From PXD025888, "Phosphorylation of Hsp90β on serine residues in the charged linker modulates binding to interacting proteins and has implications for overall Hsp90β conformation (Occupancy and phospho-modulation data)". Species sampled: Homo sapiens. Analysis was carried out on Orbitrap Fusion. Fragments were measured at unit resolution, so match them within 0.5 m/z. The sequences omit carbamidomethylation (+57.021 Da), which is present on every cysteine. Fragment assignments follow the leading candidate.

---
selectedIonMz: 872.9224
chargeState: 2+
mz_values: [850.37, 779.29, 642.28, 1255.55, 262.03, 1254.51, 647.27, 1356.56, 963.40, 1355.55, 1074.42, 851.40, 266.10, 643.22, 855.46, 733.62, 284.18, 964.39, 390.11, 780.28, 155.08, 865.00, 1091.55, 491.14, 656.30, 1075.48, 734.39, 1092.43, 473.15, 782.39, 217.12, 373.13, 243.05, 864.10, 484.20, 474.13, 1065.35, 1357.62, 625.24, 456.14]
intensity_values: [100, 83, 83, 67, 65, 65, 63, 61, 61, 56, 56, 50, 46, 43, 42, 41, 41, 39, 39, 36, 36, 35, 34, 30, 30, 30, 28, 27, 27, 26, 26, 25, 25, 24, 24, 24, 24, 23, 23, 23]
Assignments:
155.08 y(1) +K[+8.0142]
284.18 y(2) +E
484.20 y(4) +AE
642.28 y(6) +GT
779.29 y(7) +H
850.37 y(8) +A
963.40 y(9) +L
1091.55 y(10) +Q
1254.51 y(11) +Y
1355.55 y(12) +T
262.03 b(2) +FN
390.11 b(3) +Q
491.14 b(4) +T
782.39 b(6) +YQ
266.10 y(2)-H2O
625.24 y(6)-NH3
373.13 b(3)-NH3
473.15 b(4)-H2O
864.10 precursor-H2O++
643.22 y(6) isotope
780.28 y(7) isotope
851.40 y(8) isotope
964.39 y(9) isotope
1092.43 y(10) isotope
Call: FNQTYQLAHGTAEEK[+8.0142]
ID confidence: 99%
Close rivals: none close
Molecular formula: C70[13C]6H113N19[15N]2O26
Calculated mass: 1743.8308 Da
Precursor mass error: -0.3 ppm
Intensity explained: 64%
Protein match: Tubulin--tyrosine ligase-like protein 12 (TTLL12, Q14166)
Taxon: Homo sapiens
Measured neutral mass: 1743.830 Da
Order taken from the database: F1-N2, G10-T11, A12-E13